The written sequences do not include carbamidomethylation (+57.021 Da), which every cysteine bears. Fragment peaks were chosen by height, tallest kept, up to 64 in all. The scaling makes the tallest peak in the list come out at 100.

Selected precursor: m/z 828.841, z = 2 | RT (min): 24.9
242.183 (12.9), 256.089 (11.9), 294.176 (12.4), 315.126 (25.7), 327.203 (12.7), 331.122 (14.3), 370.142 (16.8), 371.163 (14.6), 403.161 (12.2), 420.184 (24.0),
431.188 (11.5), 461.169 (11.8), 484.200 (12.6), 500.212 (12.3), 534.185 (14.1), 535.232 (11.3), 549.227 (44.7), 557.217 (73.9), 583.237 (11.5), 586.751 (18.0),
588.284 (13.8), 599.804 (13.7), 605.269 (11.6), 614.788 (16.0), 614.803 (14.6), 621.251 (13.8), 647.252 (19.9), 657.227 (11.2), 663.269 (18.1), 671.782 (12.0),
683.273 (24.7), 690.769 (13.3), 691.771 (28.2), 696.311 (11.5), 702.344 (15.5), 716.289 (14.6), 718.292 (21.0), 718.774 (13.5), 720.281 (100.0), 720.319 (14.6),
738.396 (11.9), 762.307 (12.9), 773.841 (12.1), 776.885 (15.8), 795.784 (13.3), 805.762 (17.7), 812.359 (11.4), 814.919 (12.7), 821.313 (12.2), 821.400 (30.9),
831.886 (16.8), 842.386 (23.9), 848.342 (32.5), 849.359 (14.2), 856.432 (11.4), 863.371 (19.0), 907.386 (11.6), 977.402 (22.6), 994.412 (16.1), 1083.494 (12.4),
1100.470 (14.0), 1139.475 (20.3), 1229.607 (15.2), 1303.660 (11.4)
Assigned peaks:
1100.470,y9
557.217,b6
720.281,b7
848.342,b8
1139.475,b10
500.212,y5-H2O
663.269,y6-H2O
256.089,b3-H2O
Possible identities:
1. GESDPAYQQYQDAAN	50%
2. other	50%

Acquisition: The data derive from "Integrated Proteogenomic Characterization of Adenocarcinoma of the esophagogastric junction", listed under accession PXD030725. Sample organism: Homo sapiens. Conditions of this sample: material: esophagogastric junction tissue. For digestion, trypsin was used. Data acquired on autoflex.